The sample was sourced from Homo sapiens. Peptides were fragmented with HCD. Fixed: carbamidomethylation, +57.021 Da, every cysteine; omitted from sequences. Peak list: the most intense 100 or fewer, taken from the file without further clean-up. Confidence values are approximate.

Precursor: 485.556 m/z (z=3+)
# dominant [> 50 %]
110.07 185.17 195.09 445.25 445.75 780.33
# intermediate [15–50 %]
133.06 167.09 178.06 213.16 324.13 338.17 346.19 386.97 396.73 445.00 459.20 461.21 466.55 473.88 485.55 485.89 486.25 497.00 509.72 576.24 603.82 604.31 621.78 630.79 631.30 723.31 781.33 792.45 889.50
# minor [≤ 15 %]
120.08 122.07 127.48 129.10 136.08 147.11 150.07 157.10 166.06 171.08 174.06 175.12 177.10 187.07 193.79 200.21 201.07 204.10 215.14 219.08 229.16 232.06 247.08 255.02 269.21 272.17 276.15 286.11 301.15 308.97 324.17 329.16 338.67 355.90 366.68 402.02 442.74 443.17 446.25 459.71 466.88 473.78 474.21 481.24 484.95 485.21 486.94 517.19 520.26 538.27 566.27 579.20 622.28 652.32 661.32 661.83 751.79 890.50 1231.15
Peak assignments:
* 175.12 = y1+ +R
* 346.19 = y3+ +NG
* 461.21 = y4+ +D
* 576.24 = y5+ +D
* 723.31 = y6+ +F
* 780.33 = y7+ +G
* 459.20 = y8++ +H
* 509.72 = y9++ +T
* 566.27 = y10++ +I
* 630.79 = y11++ +E
* 466.55 = y12+++ +H
* 195.09 = b2+ +GH
* 324.13 = b3+ +E
* 538.27 = b5+ +IT
* 338.17 = b6++ +H
* 366.68 = b7++ +G
* 329.16 = y3-NH3+
* 520.26 = b5-H2O+
* 167.09 = a2+
* 485.55 = prec+++
* 215.14 = int(IT)
* 110.07 = Imm-H
* 120.08 = Imm-F
* 338.67 = b6++ M+1
* 466.88 = y12+++ M+1
* 485.89 = prec+++ M+1
* 781.33 = y7+ M+1
First choice: GHEITHGFDDNGR, confident
Formula: C60H87N21O22; Monoisotopic mass: 1453.6335 Da; Order not fixed by the main ion series: N11-G12